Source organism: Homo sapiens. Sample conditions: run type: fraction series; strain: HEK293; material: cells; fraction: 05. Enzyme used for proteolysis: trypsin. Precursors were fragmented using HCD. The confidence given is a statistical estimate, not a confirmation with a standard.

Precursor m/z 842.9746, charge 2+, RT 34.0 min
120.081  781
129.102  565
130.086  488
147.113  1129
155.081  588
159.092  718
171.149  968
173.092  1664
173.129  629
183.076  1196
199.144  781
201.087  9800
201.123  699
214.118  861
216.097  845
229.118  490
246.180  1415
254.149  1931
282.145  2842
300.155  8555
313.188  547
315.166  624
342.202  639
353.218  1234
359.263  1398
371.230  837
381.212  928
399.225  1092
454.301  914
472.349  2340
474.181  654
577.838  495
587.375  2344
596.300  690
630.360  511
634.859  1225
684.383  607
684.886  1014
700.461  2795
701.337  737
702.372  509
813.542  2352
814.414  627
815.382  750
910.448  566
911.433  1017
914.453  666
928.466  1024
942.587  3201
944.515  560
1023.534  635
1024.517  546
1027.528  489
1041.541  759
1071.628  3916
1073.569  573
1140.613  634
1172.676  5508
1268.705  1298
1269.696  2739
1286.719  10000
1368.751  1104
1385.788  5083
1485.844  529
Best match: EAVVNTQ[Deamidated]ELLDLLVK
Confidence: confident
Mods: deamidation on Q7; Calculated mass: 1683.9295 Da; Precursor error: +3.1 ppm; Matched intensity: 82%; Bond coverage: 13 of 14
Assigned peaks: 129.102 y1-H2O, 130.086 y1-NH3, 147.113 y1, 171.149 int VV-CO, 173.092 a2, 183.076 b2-H2O, 199.144 int VV, 201.087 b2, 201.123 int LD-CO, 214.118 int VN, 216.097 int NT, 229.118 int LD, 246.180 y2, 282.145 b3-H2O, 300.155 b3, 313.188 int VVN, 315.166 int VNT, 342.202 int LLD, 359.263 y3, 371.230 a4, 381.212 b4-H2O, 399.225 b4, 472.349 y4, 474.181 int NTQ[Deamidated]E, 577.838 y10-H2O²⁺, 587.375 y5, 596.300 b6-H2O, 634.859 y11-H2O²⁺, 684.886 y12-NH3²⁺, 700.461 y6, 813.542 y7, 942.587 y8, 1071.628 y9, 1172.676 y10, 1268.705 y11-H2O, 1269.696 y11-NH3, 1286.719 y11, 1368.751 y12-NH3, 1385.788 y12